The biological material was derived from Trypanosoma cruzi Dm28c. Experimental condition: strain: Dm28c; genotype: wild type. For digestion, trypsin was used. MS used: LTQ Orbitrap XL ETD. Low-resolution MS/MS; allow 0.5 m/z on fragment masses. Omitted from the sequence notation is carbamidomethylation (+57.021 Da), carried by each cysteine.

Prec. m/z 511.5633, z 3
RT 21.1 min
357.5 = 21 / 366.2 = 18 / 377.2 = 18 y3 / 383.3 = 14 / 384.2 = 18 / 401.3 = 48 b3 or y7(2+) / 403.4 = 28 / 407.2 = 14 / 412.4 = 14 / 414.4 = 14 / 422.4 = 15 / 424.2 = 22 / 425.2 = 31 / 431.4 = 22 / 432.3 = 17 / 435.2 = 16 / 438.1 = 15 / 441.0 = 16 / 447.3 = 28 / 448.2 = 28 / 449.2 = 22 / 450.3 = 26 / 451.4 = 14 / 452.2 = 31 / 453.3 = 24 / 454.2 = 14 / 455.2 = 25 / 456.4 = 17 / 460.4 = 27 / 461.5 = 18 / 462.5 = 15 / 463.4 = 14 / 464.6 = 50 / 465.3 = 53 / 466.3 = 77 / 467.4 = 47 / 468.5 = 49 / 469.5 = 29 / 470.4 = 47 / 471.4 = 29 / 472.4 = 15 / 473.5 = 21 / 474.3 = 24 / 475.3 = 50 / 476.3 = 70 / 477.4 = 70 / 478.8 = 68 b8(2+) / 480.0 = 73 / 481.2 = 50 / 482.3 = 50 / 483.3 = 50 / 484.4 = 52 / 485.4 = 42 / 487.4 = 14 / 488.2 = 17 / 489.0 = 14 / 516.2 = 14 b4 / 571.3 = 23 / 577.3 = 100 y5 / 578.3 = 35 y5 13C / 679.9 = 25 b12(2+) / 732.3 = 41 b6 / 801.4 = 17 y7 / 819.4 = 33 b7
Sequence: MIRDSESHAESDR - 99%
Mods: none
Molecular formula: C59H97N21O25S
Bond coverage: 6 of 12
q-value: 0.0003